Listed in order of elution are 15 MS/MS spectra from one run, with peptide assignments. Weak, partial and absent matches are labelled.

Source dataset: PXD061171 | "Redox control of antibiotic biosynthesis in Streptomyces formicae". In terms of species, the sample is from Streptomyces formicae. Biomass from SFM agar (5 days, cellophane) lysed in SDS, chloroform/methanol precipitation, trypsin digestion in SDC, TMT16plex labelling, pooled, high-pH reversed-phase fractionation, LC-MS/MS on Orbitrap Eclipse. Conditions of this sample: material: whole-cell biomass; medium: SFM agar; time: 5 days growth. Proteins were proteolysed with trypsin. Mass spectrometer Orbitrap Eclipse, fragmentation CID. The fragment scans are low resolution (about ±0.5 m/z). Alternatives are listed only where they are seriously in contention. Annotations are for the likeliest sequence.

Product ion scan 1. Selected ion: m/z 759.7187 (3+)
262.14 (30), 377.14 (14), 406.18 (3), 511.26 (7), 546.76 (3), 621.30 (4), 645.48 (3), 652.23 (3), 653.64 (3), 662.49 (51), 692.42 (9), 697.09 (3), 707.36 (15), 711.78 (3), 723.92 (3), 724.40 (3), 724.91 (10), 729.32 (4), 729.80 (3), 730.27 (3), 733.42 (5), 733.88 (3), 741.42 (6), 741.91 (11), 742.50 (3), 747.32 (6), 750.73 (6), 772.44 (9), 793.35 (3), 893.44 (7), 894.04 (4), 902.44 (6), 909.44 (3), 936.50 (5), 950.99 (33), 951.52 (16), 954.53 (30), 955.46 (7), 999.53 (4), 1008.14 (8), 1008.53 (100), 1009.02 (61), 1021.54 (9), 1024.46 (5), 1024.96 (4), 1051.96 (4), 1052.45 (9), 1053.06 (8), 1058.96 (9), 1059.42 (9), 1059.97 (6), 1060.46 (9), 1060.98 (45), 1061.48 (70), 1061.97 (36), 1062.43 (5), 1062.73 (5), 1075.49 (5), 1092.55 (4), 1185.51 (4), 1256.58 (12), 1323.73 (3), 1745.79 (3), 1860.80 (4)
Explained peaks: 262.14: y2 +SR, 377.14: y3 +D, 1021.54: y6 +PK[+304.2071]N[+0.9840], 511.26: y6^2, 1092.55: y7 +A, 546.76: y7^2, 1323.73: y9 +C[+57.0215]A, 662.49: y9^2, 793.35: y11^2 +FD, 406.18: b1 +[+304.2071]-T, 621.30: b4 +SGA, 692.42: b5 +A, 954.53: b7 +FD, 1185.51: b9 +C[+57.0215]A, 1256.58: b10 +A, 950.99: b13^2 +PK[+304.2071]N[+0.9840], 1008.53: b14^2 +D, 1052.45: b15^2 +S, 1075.49: y7-17, 999.53: b14-18^2, 955.46: b7 isotope
Best candidate: [+304.2071]-TSGAAFDC[+57.0215]AAPK[+304.2071]N[+0.9840]DSR
Reliability: 0.99
Lower-ranked matches: none
Molecular formula: C83[13C]14H155N23[15N]4O33S

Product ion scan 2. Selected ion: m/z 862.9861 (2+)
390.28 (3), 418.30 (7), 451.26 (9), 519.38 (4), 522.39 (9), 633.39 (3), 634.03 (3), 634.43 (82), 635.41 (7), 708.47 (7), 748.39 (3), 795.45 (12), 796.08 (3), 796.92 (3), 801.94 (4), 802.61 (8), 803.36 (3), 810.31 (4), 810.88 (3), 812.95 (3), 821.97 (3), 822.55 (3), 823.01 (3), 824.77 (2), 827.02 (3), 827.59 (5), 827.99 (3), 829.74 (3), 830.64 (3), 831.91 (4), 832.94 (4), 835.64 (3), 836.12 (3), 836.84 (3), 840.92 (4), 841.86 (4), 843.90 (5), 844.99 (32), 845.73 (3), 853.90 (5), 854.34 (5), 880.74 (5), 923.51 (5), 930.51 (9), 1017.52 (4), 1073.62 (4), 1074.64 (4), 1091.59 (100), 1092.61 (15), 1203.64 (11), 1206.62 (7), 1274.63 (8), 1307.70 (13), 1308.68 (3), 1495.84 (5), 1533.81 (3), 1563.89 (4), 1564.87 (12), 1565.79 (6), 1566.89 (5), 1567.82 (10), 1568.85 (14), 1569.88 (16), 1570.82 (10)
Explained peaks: 451.26: y1 +K[+304.2071], 522.39: y2 +A, 708.47: y4 +GE, 795.45: y5 +S, 923.51: y6 +Q, 1091.59: y8 +PA, 1206.62: y9 +D, 1307.70: y10 +T, 418.30: b1 +[+304.2071]-L, 519.38: b2 +T, 634.43: b3 +D, 802.61: b5 +PA, 930.51: b6 +Q, 1017.52: b7 +S, 1203.64: b9 +GE, 1274.63: b10 +A, 633.39: y3-18, 1073.62: y8-18, 390.28: a1, 635.41: b3 isotope, 1092.61: y8 isotope, 1308.68: y10 isotope
Best candidate: [+304.2071]-LTDPAQSGEAK[+304.2071]
Reliability: 0.99
Lower-ranked matches: none
Molecular formula: C62[13C]14H127N15[15N]4O25

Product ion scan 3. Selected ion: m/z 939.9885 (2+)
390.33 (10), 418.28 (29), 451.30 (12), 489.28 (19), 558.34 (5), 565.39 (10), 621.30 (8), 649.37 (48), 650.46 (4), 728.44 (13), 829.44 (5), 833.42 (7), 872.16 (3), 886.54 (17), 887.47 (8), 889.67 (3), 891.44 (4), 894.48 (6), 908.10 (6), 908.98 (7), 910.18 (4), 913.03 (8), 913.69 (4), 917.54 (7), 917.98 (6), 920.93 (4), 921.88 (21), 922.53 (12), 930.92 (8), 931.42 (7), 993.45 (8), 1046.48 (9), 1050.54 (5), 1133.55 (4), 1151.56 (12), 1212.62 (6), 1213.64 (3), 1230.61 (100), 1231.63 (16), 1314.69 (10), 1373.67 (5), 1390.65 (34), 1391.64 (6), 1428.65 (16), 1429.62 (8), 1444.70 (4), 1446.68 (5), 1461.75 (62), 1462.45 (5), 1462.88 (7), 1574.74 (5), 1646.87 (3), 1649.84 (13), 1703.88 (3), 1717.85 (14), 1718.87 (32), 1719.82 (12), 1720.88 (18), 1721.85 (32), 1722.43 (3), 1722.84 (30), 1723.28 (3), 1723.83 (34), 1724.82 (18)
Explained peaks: 451.30: y1 +K[+304.2071], 565.39: y2 +N, 829.44: y4 +TY, 886.54: y5 +G, 1046.48: y6 +C[+57.0215], 1230.61: y8 +PS, 1390.65: y9 +C[+57.0215], 1461.75: y10 +A, 418.28: b1 +[+304.2071]-I, 489.28: b2 +A, 649.37: b3 +C[+57.0215], 833.42: b5 +PS, 993.45: b6 +C[+57.0215], 1050.54: b7 +G, 1151.56: b8 +T, 1314.69: b9 +Y, 1428.65: b10 +N, 558.34: y7-18^2, 1212.62: y8-18, 1373.67: y9-17, 1444.70: y10-17, 390.33: a1, 621.30: a3, 728.44: y3 or b4-18, 930.92: precursor-18^2, 650.46: b3 isotope, 887.47: y5 isotope, 1231.63: y8 isotope, 1391.64: y9 isotope, 1429.62: b10 isotope
Best candidate: [+304.2071]-IAC[+57.0215]PSC[+57.0215]GTYNK[+304.2071]
Reliability: 0.99
Lower-ranked matches: none
Molecular formula: C68[13C]14H133N17[15N]4O24S2

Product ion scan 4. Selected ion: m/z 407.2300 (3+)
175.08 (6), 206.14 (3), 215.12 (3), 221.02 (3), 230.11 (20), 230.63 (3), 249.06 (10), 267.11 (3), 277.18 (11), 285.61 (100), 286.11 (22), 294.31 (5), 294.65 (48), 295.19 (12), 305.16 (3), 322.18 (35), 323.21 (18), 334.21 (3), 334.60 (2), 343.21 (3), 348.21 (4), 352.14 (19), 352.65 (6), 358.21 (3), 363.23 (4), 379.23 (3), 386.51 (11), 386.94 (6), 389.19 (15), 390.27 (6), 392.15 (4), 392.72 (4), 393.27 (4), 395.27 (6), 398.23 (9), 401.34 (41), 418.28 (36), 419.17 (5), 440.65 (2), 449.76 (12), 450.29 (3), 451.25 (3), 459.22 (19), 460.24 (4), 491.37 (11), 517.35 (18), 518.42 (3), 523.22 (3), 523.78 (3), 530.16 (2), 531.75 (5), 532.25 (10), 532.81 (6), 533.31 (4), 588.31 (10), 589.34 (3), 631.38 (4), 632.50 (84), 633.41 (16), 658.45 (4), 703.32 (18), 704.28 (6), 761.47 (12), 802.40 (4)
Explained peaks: 175.08: y1 +R, 322.18: y2 +F, 459.22: y3 +H, 230.11: y3^2, 588.31: y4 +E, 294.65: y4^2, 703.32: y5 +D, 352.14: y5^2, 802.40: y6 +V, 418.28: b1 +[+304.2071]-L, 517.35: b2 +V, 632.50: b3 +D, 761.47: b4 +E, 449.76: b5^2 +H, 305.16: y2-17, 285.61: y4-18^2, 401.34: precursor-18^3, 419.17: b1 isotope, 460.24: y3 isotope, 518.42: b2 isotope, 589.34: y4 isotope, 633.41: b3 isotope, 704.28: y5 isotope
Best candidate: [+304.2071]-LVDEHFR
Reliability: 0.99
Lower-ranked matches: none
Molecular formula: C49[13C]7H87N13[15N]2O15

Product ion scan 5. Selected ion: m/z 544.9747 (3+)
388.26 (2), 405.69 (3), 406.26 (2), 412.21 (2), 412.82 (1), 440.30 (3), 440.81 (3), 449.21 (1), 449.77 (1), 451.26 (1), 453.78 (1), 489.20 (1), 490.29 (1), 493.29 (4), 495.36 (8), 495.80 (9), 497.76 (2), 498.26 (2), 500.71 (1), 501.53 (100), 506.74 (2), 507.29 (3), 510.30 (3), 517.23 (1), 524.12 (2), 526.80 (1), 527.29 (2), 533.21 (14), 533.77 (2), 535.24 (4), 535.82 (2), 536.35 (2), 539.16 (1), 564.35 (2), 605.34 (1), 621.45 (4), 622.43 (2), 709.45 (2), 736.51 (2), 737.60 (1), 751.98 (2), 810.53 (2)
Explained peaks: 621.45: y3 +GK[+304.2071]L, 506.74: b6^2, 535.24: b7^2 +G, 501.53: b8^3 +K[+304.2071], 440.30: b5-18^2, 622.43: y3 isotope
Best candidate: [+304.2071]-QFETSDGK[+304.2071]L
Reliability: 0.90
Lower-ranked matches: none
Molecular formula: C60[13C]14H119N13[15N]4O23

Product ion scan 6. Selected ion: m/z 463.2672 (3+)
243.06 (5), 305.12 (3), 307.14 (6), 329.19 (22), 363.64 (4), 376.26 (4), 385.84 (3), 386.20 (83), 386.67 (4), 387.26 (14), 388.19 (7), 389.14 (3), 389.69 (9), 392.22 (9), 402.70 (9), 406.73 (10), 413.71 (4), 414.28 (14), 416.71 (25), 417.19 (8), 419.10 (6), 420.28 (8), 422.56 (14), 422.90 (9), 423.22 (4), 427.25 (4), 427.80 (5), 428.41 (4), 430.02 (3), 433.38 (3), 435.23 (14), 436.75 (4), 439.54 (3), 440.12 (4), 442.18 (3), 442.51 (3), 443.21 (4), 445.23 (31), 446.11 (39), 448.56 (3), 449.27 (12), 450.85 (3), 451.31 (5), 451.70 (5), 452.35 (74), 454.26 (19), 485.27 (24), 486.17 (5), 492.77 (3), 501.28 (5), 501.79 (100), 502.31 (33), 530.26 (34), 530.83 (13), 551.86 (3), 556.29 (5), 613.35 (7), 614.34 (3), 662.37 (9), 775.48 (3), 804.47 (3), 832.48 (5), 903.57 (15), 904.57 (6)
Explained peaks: 329.19: y3 +PGR, 386.20: y4 +G, 485.27: y5 +V, 556.29: y6 +A, 613.35: y7 +G, 307.14: y7^2, 662.37: b3 +[+304.2071]-ELD, 775.48: b4 +L, 832.48: b5 +G, 416.71: b5^2, 903.57: b6 +A, 452.35: b6^2, 501.79: b7^2 +V, 530.26: b8^2 +G, 486.17: y5 isotope, 614.34: y7 isotope, 904.57: b6 isotope
Best candidate: [+304.2071]-ELDLGAVGPGR
Reliability: 0.99
Lower-ranked matches: none
Molecular formula: C54[13C]7H103N15[15N]2O19

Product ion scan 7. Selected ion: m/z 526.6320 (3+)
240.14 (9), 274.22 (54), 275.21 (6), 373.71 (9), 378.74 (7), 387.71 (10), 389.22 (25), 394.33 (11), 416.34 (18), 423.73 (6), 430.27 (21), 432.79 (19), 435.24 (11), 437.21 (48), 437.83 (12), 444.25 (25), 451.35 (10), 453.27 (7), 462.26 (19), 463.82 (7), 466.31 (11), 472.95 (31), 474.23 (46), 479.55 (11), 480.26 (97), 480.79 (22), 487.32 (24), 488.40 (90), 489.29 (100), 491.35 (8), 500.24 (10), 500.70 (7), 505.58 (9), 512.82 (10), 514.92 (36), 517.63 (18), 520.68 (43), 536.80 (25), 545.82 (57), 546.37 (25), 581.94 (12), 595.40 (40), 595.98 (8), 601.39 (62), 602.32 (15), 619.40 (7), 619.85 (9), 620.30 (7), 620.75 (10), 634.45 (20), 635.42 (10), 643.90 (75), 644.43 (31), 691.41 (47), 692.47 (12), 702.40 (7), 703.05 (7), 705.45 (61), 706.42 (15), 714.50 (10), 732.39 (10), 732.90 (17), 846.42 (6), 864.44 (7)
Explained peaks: 274.22: y2 +VR, 389.22: y3 +D, 488.40: y4 +V, 601.39: y5 +L, 714.50: y6 +L, 437.21: y8^2 +GT, 491.35: b2 +[+304.2071]-AN[+0.9840], 864.44: b7, 432.79: b7^2, 489.29: b8^2 +L, 545.82: b9^2 +L, 595.40: b10^2 +V, 702.40: b12^2 +DV, 846.42: b7-18, 423.73: b7-18^2, 480.26: b8-18^2, 643.90: b11-18^2, 520.68: precursor-18^3, 602.32: y5 isotope
Best candidate: [+304.2071]-AN[+0.9840]GSAGTLLVDVR
Reliability: 0.85
Lower-ranked matches: none
Molecular formula: C61[13C]7H117N17[15N]2O23

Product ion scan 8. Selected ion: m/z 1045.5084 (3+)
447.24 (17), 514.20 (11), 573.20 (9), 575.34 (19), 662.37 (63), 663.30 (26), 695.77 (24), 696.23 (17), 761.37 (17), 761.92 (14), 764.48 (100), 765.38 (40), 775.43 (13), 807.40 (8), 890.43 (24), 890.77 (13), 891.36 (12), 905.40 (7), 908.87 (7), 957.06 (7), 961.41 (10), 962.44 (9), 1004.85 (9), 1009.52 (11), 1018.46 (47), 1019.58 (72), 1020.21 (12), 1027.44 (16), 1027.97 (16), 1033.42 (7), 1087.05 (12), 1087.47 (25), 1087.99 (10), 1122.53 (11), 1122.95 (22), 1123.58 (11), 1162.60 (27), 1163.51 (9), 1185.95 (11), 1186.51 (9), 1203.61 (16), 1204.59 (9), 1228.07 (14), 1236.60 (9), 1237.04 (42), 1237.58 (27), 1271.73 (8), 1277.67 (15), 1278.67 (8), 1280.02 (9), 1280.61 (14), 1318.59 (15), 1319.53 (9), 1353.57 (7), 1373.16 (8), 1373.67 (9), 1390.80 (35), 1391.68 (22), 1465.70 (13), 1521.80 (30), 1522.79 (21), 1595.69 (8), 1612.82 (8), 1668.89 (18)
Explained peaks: 447.24: y4, 575.34: y5 +Q, 662.37: y6 +S, 775.43: y7 +L, 890.43: y8 +D, 961.41: y9 +A, 1018.46: y10 +G, 1203.61: y12 +GQ, 1318.59: y13 +D, 1465.70: y14 +F, 1612.82: y15 +F, 1185.95: y22^2, 764.48: b5, 1162.60: b9, 1277.67: b10 +D, 1390.80: b11 +I, 1521.80: b12 +M, 1668.89: b13 +F, 908.87: b14^2 +F, 1087.05: b18^2, 1122.53: b19^2 +A, 1237.04: b21^2 +DL, 1280.61: b22^2 +S, 1595.69: y15-17, 957.06: b15-18^2, 663.30: y6 isotope, 765.38: b5 isotope, 1163.51: b9 isotope, 1204.59: y12 isotope, 1278.67: b10 isotope, 1319.53: y13 isotope, 1391.68: b11 isotope, 1522.79: b12 isotope
Best candidate: [+304.2071]-TTTGVPDSVDIMFFDGQGADLSQGSQR via the M+1 peak
Reliability: 0.99
Lower-ranked matches: none
Molecular formula: C127[13C]7H210N34[15N]2O48S

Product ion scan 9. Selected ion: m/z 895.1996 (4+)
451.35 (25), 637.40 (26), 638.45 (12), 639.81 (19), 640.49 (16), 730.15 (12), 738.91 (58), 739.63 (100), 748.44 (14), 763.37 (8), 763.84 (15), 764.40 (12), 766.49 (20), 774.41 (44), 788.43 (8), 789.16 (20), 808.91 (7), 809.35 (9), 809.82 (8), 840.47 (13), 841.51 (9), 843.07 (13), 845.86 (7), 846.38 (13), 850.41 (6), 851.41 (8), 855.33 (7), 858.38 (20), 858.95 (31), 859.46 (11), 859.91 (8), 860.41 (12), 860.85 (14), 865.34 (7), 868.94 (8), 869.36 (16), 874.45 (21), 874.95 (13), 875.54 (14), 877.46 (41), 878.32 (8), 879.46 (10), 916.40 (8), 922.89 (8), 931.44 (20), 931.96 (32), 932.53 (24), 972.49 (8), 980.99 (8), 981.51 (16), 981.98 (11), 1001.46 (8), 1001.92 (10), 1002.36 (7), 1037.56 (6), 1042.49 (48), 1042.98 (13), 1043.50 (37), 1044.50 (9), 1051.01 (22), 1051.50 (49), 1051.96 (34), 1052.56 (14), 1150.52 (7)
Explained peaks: 451.35: y1 +K[+304.2071], 637.40: y2 +W, 766.49: y3 +E, 879.46: y4 +I, 1037.56: y6 +GT, 639.81: y9^2 +PGS, 738.91: y11^2 +PT, 788.43: y12^2 +V, 845.86: y13^2 +D, 874.45: y14^2 +G, 931.96: y16^2 +GG, 981.51: y17^2 +V, 858.38: b5, 972.49: b6 +N, 858.95: b13^2, 916.40: b15^2 +GG, 1001.92: b17^2 +GD, 1051.50: b18^2 +V, 1150.52: b20^2 +PT, 748.44: y3-18, 840.47: b5-18, 1042.49: b18-18^2, 638.45: y2 isotope
Best candidate: [+304.2071]-FN[+0.9840]GSFNAPMSC[+57.0215]VVGGGDVPTPGSGTIEWK[+304.2071]
Reliability: 0.65
Lower-ranked matches: [+304.2071]-FNGSFNAPMSC[+57.0215]VVGGGDVPTPGSGTIEWK[+304.2071] via the M+1 peak [0.20]
Deamidation and a 13C precursor both add about 1 Da.

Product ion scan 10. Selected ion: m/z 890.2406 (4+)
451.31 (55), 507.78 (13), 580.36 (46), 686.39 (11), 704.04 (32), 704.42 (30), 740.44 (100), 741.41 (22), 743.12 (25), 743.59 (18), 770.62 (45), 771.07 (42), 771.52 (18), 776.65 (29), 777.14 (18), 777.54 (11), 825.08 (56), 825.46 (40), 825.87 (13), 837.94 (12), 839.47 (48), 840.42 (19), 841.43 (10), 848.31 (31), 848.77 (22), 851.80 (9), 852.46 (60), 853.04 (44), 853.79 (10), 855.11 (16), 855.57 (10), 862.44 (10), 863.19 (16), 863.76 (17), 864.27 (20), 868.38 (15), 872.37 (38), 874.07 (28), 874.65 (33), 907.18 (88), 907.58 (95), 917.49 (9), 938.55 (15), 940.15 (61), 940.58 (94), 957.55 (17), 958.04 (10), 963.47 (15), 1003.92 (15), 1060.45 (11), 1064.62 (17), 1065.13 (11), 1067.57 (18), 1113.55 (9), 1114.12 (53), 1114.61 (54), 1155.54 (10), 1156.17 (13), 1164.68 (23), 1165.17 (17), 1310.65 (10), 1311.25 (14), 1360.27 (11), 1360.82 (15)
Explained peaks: 451.31: y1 +K[+304.2071], 580.36: y2 +E, 740.44: y3 +C[+57.0215], 839.47: y4 +V, 938.55: y5 +V, 1067.57: y6 +E, 507.78: b3^2 +[+304.2071]-NYK[+304.2071], 771.07: b9^2, 852.46: b10^2 +Y, 957.55: b12^2 +PI, 1114.61: b15^2 +TLV, 1310.65: b18^2 +TYE, 1360.27: b19^2 +V, 1064.62: b14^2 or y16-18^2, 1164.68: b16^2 or y18-18^2, 741.41: y3 isotope, 840.42: y4 isotope
Best candidate: [+304.2071]-NYK[+304.2071]PTAEGAYPITLVTYEVVC[+57.0215]EK[+304.2071]
Reliability: 0.99
Lower-ranked matches: none
Molecular formula: C144[13C]21H260N30[15N]6O47S

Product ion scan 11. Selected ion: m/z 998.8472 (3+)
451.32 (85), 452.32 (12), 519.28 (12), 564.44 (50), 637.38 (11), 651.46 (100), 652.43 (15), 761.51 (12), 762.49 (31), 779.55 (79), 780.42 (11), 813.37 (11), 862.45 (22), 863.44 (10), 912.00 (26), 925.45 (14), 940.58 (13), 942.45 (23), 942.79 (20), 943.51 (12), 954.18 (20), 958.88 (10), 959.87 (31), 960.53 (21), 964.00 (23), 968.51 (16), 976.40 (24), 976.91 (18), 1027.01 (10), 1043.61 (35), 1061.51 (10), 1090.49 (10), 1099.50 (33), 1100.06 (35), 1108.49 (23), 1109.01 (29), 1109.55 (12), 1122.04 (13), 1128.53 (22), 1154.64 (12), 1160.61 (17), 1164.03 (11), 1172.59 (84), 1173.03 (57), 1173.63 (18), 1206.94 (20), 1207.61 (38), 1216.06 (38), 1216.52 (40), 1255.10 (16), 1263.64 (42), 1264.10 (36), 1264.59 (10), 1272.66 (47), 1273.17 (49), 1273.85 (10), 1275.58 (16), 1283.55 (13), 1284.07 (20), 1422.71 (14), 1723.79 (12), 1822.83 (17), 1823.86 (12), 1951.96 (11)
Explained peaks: 451.32: y1 +K[+304.2071], 564.44: y2 +L, 651.46: y3 +S, 779.55: y4 +Q, 942.45: y5 +Y, 1043.61: y6 +T, 1122.04: y17^2, 1284.07: y20^2 +PLI, 1160.61: b11, 1275.58: b12 +D, 1422.71: b13 +F, 1723.79: b16 +DDA, 862.45: b16^2, 1822.83: b17 +V, 912.00: b17^2, 1951.96: b18 +E, 976.91: b18^2, 1027.01: b19^2 +T, 1109.01: b20^2 +Y, 1173.03: b21^2 +Q, 1216.52: b22^2 +S, 1272.66: b23^2 +L, 761.51: y4-18, 762.49: y4-17, 925.45: y5-17, 1154.64: y7-18, 1099.50: b20-18^2, 1263.64: b23-18^2, 1061.51: a10, 1164.03: b21-17^2 or b21-18^2, 452.32: y1 isotope, 652.43: y3 isotope, 780.42: y4 isotope, 1823.86: b17 isotope
Best candidate: VDVDPLISHIADFDDAVETYQSLK[+304.2071]
Reliability: 0.99
Lower-ranked matches: none
Molecular formula: C128[13C]7H209N29[15N]2O45

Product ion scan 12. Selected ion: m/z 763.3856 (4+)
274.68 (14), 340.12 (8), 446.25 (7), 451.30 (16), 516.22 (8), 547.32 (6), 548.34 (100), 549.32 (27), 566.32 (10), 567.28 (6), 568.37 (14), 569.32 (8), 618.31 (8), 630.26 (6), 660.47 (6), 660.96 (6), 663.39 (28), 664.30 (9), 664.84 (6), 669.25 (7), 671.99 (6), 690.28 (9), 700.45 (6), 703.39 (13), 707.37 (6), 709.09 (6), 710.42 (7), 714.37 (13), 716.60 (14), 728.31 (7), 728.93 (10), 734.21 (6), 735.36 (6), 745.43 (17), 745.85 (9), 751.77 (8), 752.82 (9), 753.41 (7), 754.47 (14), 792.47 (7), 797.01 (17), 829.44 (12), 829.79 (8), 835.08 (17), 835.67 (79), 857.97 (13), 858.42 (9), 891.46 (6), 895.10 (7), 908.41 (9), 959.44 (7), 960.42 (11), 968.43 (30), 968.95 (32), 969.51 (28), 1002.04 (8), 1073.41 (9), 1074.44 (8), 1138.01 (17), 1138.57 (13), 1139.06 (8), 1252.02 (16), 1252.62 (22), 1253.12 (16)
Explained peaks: none made
Best candidate: unidentified

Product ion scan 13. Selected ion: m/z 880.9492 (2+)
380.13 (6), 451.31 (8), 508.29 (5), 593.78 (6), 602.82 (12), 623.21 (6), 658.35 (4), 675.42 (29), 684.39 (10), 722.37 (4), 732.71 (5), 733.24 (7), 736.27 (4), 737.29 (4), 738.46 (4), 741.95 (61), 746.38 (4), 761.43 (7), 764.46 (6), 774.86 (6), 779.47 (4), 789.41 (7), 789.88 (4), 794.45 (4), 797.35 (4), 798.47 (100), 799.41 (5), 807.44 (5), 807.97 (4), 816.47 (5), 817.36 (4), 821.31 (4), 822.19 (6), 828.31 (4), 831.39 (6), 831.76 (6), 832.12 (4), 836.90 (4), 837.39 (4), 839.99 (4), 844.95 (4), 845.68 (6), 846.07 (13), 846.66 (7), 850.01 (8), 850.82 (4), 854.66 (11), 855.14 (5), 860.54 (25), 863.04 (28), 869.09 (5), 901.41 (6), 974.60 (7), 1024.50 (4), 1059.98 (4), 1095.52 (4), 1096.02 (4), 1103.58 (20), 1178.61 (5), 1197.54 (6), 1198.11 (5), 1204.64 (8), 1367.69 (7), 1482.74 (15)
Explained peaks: 658.35: y5, 901.41: y7 +NE, 761.43: b4, 860.54: b5 +V, 974.60: b6 +N, 1103.58: b7 +E, 1204.64: b8 +T, 1367.69: b9 +Y, 1482.74: b10 +D
Best candidate: [+304.2071]-IDEVVNETYDLF
Reliability: 0.90
Lower-ranked matches: none
Molecular formula: C74[13C]7H122N14[15N]2O27

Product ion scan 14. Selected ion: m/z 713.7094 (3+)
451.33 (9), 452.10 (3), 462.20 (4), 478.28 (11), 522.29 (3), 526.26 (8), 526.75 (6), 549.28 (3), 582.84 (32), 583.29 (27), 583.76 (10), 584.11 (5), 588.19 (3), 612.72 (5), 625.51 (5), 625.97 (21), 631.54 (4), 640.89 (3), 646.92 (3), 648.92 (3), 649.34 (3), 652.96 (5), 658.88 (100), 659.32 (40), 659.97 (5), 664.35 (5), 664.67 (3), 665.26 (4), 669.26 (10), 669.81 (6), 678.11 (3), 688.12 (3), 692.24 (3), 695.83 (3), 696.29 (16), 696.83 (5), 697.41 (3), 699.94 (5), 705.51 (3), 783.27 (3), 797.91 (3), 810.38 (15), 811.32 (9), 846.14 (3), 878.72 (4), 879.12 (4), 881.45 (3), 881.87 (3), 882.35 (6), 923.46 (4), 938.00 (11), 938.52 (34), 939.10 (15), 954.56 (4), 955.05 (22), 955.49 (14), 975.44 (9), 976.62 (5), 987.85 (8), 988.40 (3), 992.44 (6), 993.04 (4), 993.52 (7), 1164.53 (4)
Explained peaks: 975.44: y9, 549.28: b2 +[+304.2071]-FP, 923.46: b6, 1164.53: b8 +QL, 582.84: b8^2, 696.29: b10^2 +PE, 938.00: b15^2, 976.62: y9 isotope
Best candidate: [+304.2071]-FPVSMGQLPENADALVF
Reliability: 0.90
Lower-ranked matches: none
Molecular formula: C92[13C]7H152N20[15N]2O28S

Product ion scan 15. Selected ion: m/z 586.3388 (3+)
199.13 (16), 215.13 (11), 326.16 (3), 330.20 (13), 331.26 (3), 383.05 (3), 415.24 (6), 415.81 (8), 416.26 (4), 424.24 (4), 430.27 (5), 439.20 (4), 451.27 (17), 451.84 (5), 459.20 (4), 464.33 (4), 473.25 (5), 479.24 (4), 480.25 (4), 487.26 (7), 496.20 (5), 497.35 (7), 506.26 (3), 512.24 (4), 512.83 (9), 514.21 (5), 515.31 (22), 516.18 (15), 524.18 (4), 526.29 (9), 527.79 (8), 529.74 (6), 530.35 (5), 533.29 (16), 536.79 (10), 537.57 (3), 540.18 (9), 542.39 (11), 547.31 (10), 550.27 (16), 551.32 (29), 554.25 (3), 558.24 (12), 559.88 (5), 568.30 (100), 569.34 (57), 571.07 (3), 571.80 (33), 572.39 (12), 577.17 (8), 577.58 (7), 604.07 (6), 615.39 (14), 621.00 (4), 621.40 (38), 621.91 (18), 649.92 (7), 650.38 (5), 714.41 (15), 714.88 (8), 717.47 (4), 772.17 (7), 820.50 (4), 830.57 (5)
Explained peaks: 215.13: y2 +PV, 330.20: y3 +D, 459.20: y4 +E, 615.39: y6 +VG, 717.47: b4, 830.57: b5 +I, 515.31: b7^2 +AQ, 571.80: b8^2 +L, 621.40: b9^2 +V, 714.41: b11^2 +GE
Best candidate: [+304.2071]-ILDAIAQLVGEDPV
Reliability: 0.90
Lower-ranked matches: none
Molecular formula: C73[13C]7H134N16[15N]2O25